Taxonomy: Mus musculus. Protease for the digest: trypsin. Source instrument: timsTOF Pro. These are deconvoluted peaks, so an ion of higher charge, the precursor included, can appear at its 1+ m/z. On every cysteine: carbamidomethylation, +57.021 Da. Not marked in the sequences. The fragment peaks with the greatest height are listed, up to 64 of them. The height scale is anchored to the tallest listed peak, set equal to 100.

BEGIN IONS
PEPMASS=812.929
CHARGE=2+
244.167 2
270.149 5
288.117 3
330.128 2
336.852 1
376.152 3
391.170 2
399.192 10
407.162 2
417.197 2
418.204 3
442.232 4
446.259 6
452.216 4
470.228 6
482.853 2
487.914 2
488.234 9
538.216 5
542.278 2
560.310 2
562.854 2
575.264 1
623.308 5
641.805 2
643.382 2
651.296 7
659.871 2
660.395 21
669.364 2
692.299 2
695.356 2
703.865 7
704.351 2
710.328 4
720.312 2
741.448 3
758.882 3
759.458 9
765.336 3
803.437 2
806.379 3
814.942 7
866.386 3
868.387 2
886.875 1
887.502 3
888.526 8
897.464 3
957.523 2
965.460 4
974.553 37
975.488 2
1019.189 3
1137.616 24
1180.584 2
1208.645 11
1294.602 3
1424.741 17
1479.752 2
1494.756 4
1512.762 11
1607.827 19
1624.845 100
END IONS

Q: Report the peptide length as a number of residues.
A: 14 residues in total.

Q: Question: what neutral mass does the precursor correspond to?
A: The expression (m/z − 1.00728) × 2 evaluates to 1623.843 Da.

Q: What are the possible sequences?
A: LSSEAYSQVK[+86.0368]DLAK (0.90)

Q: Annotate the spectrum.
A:
- y4, 446.259
- y5 +K[+86.0368], 660.395
- y6 +V, 759.458
- y8 +SQ, 974.553
- y9 +Y, 1137.616
- y10 +A, 1208.645
- y12 +SE, 1424.741
- b4, 417.197
- b5 +A, 488.234
- b6 +Y, 651.296
- b8 +SQ, 866.386
- b9 +V, 965.460
- b11 +K[+86.0368]D, 1294.602
- b12^2+ +L, 704.351
- y6-18, 741.448
- y8-17, 957.523
- y9-18^2+, 560.310
- y12-18^2+, 703.865
- b3-18, 270.149
- b4-18, 399.192
- b5-18, 470.228
- b7-18, 720.312
- b12-18^2+, 695.356
- p, 1624.845
- SEA internal, 288.117

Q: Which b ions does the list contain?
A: b4, b5, b6, b8, b9, b11 and b12.

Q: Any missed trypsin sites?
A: The peptide contains none.

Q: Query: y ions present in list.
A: y4, y5, y6, y8, y9, y10 and y12.